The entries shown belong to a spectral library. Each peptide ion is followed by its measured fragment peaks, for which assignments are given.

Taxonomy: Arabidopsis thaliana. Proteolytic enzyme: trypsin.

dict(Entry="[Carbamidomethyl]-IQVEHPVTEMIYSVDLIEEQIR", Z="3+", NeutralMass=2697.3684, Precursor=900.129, peak_list=[(155.0815, 6), (159.0765, 11), (159.0913, 24), (167.0939, 6), (169.0965, 5, "internal SV-H2O"), (169.1333, 10, "internal PV-CO"), (171.1127, 6, "b1"), (173.1276, 6, "internal VT-CO"), (175.1182, 46, "y1"), (183.1493, 6), (185.1655, 7), (187.0892, 8), (187.1072, 8, "internal SV"), (187.1437, 7), (188.1398, 8), (197.1280, 10, "internal PV"), (199.0720, 5), (201.1225, 7, "internal VT"), (211.1449, 8), (214.1540, 5, "internal QI-CO"), (228.1338, 5, "internal QV"), (233.0935, 7, "internal YS-H2O"), (242.1508, 7, "internal QI"), (245.1292, 5, "internal MI"), (246.1571, 5), (248.4086, 5), (251.1014, 16, "internal YS"), (254.1507, 8), (257.0756, 6), (259.0940, 6, "internal EE"), (268.1616, 7), (271.1772, 11, "a2"), (271.6663, 5), (280.1666, 8), (282.1818, 7), (286.1427, 6), (288.2026, 15, "y2"), (288.7795, 6), (299.1717, 26, "b2"), (346.1780, 9), (387.1494, 6, "internal EEQ"), (398.2444, 7), (399.2376, 8, "y3-NH3"), (416.2602, 17, "y3"), (430.7369, 6, "b7^2"), (465.1979, 23, "internal YSVD"), (516.7050, 8), (527.2808, 17, "b4"), (536.7734, 17, "b9-H2O^2"), (545.3029, 41, "y4"), (545.7789, 93, "b9^2"), (566.8237, 6), (591.2785, 8), (597.3033, 12), (611.2985, 57, "b10^2"), (636.3426, 8, "a5"), (656.3232, 8), (657.3074, 8), (664.3410, 28, "b5"), (665.3285, 12), (665.8164, 7), (667.8389, 28, "b11^2"), (674.3445, 84, "y5"), (693.8251, 8), (694.3309, 9), (729.3478, 10), (783.8880, 16, "b13-H2O^2"), (785.3702, 7), (787.4301, 81, "y6"), (792.3953, 8), (792.8805, 8, "b13^2"), (843.4338, 7, "b7-NH3"), (844.4286, 8), (860.4595, 21, "b7"), (869.4641, 9), (878.4528, 9), (882.4592, 7), (922.4318, 7), (923.4318, 8), (974.5121, 8), (998.4942, 8), (1008.4769, 7), (1015.5380, 100, "y8"), (1072.5496, 10, "b9-H2O"), (1073.5345, 10, "b9-NH3"), (1090.5469, 58, "b9"), (1114.6010, 31, "y9"), (1129.6223, 8), (1193.5710, 9), (1201.6376, 59, "y10"), (1207.6349, 8), (1221.5906, 85, "b10"), (1334.6711, 54, "b11"), (1364.7063, 39, "y11")])
Confidence: probable, 85%